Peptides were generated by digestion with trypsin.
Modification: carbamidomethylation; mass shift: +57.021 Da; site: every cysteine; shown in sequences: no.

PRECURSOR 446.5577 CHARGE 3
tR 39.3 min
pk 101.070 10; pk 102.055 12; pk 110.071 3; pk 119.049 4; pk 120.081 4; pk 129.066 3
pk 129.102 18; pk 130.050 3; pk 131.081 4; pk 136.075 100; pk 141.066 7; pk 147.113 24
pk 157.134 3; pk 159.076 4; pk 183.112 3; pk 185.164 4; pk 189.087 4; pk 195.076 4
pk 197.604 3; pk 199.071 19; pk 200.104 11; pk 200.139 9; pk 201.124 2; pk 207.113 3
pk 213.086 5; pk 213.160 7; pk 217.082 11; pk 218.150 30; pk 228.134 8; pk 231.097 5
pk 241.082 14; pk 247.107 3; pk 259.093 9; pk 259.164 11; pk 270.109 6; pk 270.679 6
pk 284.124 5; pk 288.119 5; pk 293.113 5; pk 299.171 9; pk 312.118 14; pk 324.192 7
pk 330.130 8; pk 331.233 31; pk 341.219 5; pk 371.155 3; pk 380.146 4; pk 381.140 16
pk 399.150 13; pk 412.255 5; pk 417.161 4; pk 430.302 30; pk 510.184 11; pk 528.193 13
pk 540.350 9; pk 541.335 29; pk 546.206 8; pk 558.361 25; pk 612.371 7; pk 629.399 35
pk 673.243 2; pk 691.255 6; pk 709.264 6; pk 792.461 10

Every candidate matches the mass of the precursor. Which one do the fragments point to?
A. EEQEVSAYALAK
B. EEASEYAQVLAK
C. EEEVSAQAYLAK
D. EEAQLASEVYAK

Option B. Series b and y, matched ions: 4 for A, 12 for B, 4 for C and 4 for D.

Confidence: secure
Fragment ions: y1 (147.11); y2 (218.15); y3 (331.23); y4 (430.30); y5 (558.36); y6 (629.40); y7 (792.46); b2 (259.09); b3 (330.13); b4 (417.16); b5 (546.21); b6 (709.26); y1-18 (129.10); y2-18 (200.14); y2-17 (201.12); y5-17 (541.34); y6-17 (612.37); b2-18 (241.08); b3-18 (312.12); b4-18 (399.15); b5-18 (528.19); b6-18 (691.26); a1 (102.06); a2 (231.10); AS-28 internal (131.08); AS-18 internal (141.07); AS internal (159.08); VL-28 internal (185.16); SE-28 internal (189.09); SE-18 internal (199.07); AQ internal (200.10); VL internal (213.16); SE internal (217.08); QV internal (228.13); EAS-18 internal (270.11); EAS internal (288.12); EY internal (293.11); AQV internal (299.17); QVL internal (341.22); SEY internal (380.15); AQVL internal (412.26); Q immonium (101.07); Y immonium (136.08)